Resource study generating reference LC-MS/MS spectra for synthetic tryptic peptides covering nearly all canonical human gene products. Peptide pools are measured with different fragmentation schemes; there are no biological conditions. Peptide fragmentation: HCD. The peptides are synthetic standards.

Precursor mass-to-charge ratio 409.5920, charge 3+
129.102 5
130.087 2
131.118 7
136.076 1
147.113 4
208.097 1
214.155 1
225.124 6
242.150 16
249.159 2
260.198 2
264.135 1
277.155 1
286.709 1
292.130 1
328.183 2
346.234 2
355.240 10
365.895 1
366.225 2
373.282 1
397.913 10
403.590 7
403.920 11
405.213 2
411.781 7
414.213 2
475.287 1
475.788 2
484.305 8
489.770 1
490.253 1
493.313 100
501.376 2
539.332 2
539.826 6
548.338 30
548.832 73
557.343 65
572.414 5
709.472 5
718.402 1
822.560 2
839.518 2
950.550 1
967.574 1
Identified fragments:
y1: 147.113
y2: 260.198
y3: 373.282
y4: 501.376
y5: 572.414
y5^2: 286.709
y6: 709.472
y6^2: 355.240
y7: 822.560
y7^2: 411.781
y8^2: 493.313
y9^2: 557.343
b2: 242.150
b3: 405.213
b5^2: 328.183
b8: 967.574
y1-18: 129.102
y1-17: 130.087
y9-17^2: 548.832
b2-17: 225.124
b8-17: 950.550
b8-18^2: 475.287
a2: 214.155
p-18^3: 403.590
p-17^3: 403.920
int(YL-28): 249.159
int(QY-28): 264.135
int(YL): 277.155
int(QY): 292.130
int(YLH): 414.213
immonium Y: 136.076
Assignment: IQYLHAKLLK
Reliability: high, 99%
Could also be: none in contention
Modified residues: none
Formula: C59H99N15O13
Calculated mass: 1225.7547 Da
Precursor error: -0.4 ppm
Explained intensity: 82%
Stretches of unproven order: none